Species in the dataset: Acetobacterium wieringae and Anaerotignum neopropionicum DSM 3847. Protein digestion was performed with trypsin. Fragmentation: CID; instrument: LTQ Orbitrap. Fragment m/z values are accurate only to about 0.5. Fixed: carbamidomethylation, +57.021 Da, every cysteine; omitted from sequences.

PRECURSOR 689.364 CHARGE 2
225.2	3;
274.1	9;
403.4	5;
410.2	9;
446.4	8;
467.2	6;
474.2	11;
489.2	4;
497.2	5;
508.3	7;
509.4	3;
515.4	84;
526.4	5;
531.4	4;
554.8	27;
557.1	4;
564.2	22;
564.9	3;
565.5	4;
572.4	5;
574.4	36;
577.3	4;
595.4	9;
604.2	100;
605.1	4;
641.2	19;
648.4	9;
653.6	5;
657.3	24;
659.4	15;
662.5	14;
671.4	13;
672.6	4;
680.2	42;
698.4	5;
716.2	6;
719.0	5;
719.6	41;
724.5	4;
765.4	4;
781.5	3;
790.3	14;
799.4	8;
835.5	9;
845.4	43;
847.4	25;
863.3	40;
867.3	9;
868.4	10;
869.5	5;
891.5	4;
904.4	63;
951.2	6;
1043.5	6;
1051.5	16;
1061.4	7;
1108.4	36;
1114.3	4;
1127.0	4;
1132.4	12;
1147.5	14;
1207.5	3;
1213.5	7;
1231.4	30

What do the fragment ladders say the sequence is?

With m/z 689.364 and charge 2+, the precursor has a neutral mass of 1376.713 Da.

y series, C-terminal end first, starting from the mass of water plus a proton (19.018):
y ion 515.4: +496.4 = a stretch that the mass alone does not identify
y ion 662.5: +147.1 = F
y ion 719.6: +57.1 = G
y ion 790.3: +70.7 = A
y ion 847.4: +57.1 = G
y ion 904.4: +57.0 = G
y ion 1051.5: +147.1 = a mass that would fit F, or M(+15.99)
y ion 1108.4: +56.9 = G
y ion 1207.5: +99.1 = V
Gap from the last y ion to MH+: 170.2 = a gap that may be A + V, or G + L/I (this step gives no order)

For the b series, read from the N-terminus and start from a proton (1.007):
b ion 474.2: +473.2 = a stretch that the mass alone does not identify
b ion 531.4: +57.2 = G
b ion 659.4: +128.0 = a gap that may be K/Q, or A + G (this step gives no order)
b ion 716.2: +56.8 = G
b ion 863.3: +147.1 = F
b ion 1061.4: +198.1 = a gap that may be P + T, or V + V (this step gives no order)
b ion 1132.4: +71.0 = A
b ion 1231.4: +99.0 = V
(MH+ - H2O) less the final b ion: 128.3 = K/Q

Reading, N- to C-terminus: <gap 170.2>VG<gap 147.1>GGAGF<gap 198.1>AV(K/Q) (unresolved stretches are given as masses).

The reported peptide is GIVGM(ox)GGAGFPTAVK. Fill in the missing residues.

- GI: calculated 170.106, observed 170.2
- M(ox): calculated 147.035, observed 147.1
- PT: calculated 198.100, observed 198.1
Peptide mass: 1376.712 Da (calculated).

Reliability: 0.99
Labelled peaks: 474.2: b5, 497.2: y5-H2O, 515.4: y5, 526.4: y11^2, 531.4: b6, 554.8: y12^2, 595.4: y13-H2O^2, 604.2: y13^2, 641.2: b8-H2O, 659.4: b8, 662.5: y6, 680.2: precursor-H2O^2, 698.4: b9-H2O, 716.2: b9, 719.6: y7, 790.3: y8, 845.4: b10-H2O, 847.4: y9, 863.3: b10, 904.4: y10, 1043.5: b12-H2O, 1051.5: y11, 1061.4: b12, 1108.4: y12, 1114.3: b13-H2O, 1132.4: b13, 1207.5: y13, 1213.5: b14-H2O, 1231.4: b14